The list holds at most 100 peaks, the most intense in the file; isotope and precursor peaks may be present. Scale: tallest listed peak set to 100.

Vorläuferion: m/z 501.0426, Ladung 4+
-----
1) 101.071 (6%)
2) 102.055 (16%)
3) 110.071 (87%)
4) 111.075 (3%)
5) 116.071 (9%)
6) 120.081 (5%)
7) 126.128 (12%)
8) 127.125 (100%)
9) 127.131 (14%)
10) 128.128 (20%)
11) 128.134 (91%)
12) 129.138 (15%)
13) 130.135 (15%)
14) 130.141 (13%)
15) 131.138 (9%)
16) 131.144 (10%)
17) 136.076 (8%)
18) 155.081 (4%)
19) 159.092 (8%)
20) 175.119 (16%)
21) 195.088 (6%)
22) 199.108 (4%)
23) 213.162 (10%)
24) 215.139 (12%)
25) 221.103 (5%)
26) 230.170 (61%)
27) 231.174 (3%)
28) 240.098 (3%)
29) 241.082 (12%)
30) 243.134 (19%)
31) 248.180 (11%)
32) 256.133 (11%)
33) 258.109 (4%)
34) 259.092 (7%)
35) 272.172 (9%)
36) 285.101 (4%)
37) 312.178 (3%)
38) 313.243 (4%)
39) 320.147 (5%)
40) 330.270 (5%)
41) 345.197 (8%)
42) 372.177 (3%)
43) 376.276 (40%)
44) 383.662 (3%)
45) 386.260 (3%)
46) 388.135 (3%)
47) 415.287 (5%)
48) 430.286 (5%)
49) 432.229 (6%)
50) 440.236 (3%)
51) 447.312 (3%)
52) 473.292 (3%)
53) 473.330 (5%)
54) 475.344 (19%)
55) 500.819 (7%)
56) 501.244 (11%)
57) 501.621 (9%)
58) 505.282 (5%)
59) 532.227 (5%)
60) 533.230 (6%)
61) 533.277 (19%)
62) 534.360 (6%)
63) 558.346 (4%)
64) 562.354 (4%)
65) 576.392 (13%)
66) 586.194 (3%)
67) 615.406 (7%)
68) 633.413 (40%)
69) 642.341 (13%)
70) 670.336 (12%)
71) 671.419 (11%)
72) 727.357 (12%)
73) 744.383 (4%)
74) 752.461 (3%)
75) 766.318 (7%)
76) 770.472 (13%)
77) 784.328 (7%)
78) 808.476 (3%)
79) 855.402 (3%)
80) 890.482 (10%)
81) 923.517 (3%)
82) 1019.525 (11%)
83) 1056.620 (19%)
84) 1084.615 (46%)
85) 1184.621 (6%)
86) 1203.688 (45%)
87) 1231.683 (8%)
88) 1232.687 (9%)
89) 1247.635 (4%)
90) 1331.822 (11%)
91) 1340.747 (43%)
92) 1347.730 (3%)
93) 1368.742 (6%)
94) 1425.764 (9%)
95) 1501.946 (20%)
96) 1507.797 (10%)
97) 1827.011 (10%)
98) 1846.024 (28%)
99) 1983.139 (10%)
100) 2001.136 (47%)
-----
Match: (+229.16)-DSTHGK(+229.16)FHGTVK(+229.16)
Reliability: 99%
PTMs: a TMT 6/10/11-plex tag on the N-terminus, a TMT 6/10/11-plex tag on K6 and a TMT 6/10/11-plex tag on K12; Calculated monoisotopic mass: 2000.1412 Da; Error: +0.0 ppm; Share of listed intensity explained: 67%; Bonds covered: 11 of 11; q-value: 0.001; Species: Homo sapiens; Neutral mass: 2000.141 Da; Residues whose order the peaks leave open: none
Explained peaks: 110.071: immonium H, 111.075: immonium H isotope, 120.081: immonium F, 126.128: reporter ion, 127.125: reporter ion, 127.131: reporter ion, 128.128: reporter ion, 128.134: reporter ion, 129.138: reporter ion, 130.135: reporter ion, 130.141: reporter ion, 131.138: reporter ion, 131.144: reporter ion, 230.170: tag ion, 231.174: tag ion isotope, 345.197: b1, 376.276: y1, 432.229: b2, 475.344: y2, 505.282: a3, 533.277: b3, 562.354: int(GK(+229.16)F), 576.392: y3, 615.406: y4-H2O, 633.413: y4, 642.341: a4, 670.336: b4, 727.357: b5, 752.461: y5-H2O, 770.472: y5, 1056.620: a6, 1084.615: b6, 1203.688: a7, 1231.683: b7, 1232.687: b7 isotope, 1331.822: y8, 1340.747: a8, 1368.742: b8, 1425.764: b9, 2001.136: p

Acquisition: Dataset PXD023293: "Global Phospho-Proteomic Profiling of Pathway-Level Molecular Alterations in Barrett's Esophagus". Organism: Homo sapiens. Conditions of this sample: material: esophageal biopsy; multiplexed: Barrett's esophagus, paired adjacent normal and non-Barrett's control biopsies. Protein cleavage by trypsin. Spectrometer: Q Exactive HF-X. The peak lists were processed by MaxQuant, which moves fragments of known charge to their 1+ m/z.